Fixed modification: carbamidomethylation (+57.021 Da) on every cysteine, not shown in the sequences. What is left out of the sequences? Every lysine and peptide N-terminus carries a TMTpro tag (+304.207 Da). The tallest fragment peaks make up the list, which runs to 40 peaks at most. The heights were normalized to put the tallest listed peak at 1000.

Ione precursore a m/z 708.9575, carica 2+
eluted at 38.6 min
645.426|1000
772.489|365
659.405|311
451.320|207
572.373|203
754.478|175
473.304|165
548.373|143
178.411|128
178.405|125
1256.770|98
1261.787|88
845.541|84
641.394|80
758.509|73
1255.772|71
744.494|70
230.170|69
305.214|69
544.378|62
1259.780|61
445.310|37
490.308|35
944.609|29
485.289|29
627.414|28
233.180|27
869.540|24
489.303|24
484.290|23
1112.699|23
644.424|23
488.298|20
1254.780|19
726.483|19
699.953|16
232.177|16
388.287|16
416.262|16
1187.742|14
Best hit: PAVSLPPK (0.99)
Chemical formula: C54[13C]14H115N11[15N]4O16; Calculated monoisotopic mass: 1415.8997 Da; Mass error: +0.5 ppm; Bonds covered: 6 of 7; Protein: N-alpha-acetyltransferase 15, NatA auxiliary subunit (NAA15, Q9BXJ9); Organism: Homo sapiens; Measured neutral mass: 1415.900 Da; Residues the ladder does not order: P1-A2
Labelled peaks:
y3: 645.426
b5: 772.489
b4: 659.405
y1: 451.320
b3: 572.373
b5-H2O: 754.478
b2: 473.304
y2: 548.373
y5: 845.541
b4-H2O: 641.394
y4: 758.509
a5: 744.494
whole tag: 305.214
a3: 544.378
a2: 445.310
y6: 944.609
y3-H2O: 627.414
b6: 869.540
p-H2O 2+: 699.953

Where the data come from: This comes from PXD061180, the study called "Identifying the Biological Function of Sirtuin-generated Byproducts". Sample from Homo sapiens. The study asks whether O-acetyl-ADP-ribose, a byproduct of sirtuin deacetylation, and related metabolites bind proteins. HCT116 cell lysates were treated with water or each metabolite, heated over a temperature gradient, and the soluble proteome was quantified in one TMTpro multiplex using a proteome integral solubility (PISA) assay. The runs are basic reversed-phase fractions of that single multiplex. Recorded for this sample: strain: HCT116; material: cell lysate; extract: soluble fraction after 48-58 °C heat gradient; multiplexed treatments: water control, O-acetyl-ADP-ribose, ADP-ribose, nicotinamide, NAD, AMP (1 mM each). Proteolytic enzyme: trypsin. Fragmentation: HCD; instrument: Orbitrap Fusion Lumos.